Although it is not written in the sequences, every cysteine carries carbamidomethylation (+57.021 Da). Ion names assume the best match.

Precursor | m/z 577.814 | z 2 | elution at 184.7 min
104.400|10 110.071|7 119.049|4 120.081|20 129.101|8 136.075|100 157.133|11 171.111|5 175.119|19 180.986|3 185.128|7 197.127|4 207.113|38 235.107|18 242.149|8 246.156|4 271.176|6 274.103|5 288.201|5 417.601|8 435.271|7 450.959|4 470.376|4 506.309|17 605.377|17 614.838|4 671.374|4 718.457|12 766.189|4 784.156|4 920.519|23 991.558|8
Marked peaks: 136.08 (Y immonium) | 207.11 (a2) | 920.52 (y8) | 120.08 (F immonium) | 175.12 (y1) | 235.11 (b2) | 605.38 (y5) | 506.31 (y4) | 718.46 (y6) | 991.56 (y9) | 435.27 (y3) | 271.18 (y2-NH3) | 171.11 (int. VA) | 274.10 (int. ASD) | 288.20 (y2)
Best hit: YASDLVAFIR
Conf.: almost certain
Theoretical neutral mass: 1153.6132 Da
Share of listed intensity explained: 75%
Bond coverage: 8 of 9
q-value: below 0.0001
Protein: Methylenetetrahydrofolate reductase (metF, A0ABR4RFQ4)
Residues: 117-126
Protein's organism: Bordetella bronchiseptica
Precursor neutral mass: 1153.613 Da
Residues the ladder does not order: S3-D4

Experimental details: The sample is from Bordetella bronchiseptica. Sample details: material: cells; medium: Stainer-Scholte medium. The proteins were cleaved with trypsin. Note that the instrument was Q Exactive.